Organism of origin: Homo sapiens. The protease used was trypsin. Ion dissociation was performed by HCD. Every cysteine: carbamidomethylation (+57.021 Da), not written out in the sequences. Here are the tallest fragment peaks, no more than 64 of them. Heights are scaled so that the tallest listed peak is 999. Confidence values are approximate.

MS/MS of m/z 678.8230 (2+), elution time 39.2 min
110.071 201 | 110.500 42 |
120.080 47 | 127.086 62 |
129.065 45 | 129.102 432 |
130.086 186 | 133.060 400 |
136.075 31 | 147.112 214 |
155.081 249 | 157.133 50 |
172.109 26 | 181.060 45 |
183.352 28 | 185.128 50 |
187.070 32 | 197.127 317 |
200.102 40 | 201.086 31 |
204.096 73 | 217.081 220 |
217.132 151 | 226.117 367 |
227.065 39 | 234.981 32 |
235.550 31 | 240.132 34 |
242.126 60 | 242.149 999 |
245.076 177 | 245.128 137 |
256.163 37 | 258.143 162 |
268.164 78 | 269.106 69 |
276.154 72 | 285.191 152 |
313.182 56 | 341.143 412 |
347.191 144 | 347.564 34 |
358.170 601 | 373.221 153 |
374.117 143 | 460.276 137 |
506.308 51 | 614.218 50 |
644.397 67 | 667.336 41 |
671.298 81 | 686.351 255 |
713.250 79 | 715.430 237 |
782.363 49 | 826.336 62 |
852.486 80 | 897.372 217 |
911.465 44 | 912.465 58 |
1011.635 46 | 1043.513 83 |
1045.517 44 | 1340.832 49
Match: DEEMHALAIAEK 0.99
Modified residues: none
Molecular formula: C57H93N15O21S
Calculated mass: 1355.6391 Da
Precursor mass error: -5.6 ppm
Matched intensity: 33%
Source protein: Coiled-coil domain-containing protein 146 (CCDC146, Q8IYE0)
Identified fragments: 110.07 [imm. H], 129.10 [y1-H2O], 130.09 [y1-NH3], 147.11 [y1], 217.08 [a2], 227.07 [b2-H2O], 245.08 [b2], 256.16 [int(ALA)], 258.14 [y2-H2O], 276.15 [y2], 347.19 [y3], 374.12 [b3], 460.28 [y4], 644.40 [y6], 713.25 [b6], 715.43 [y7], 826.34 [b7], 852.49 [y8], 897.37 [b8]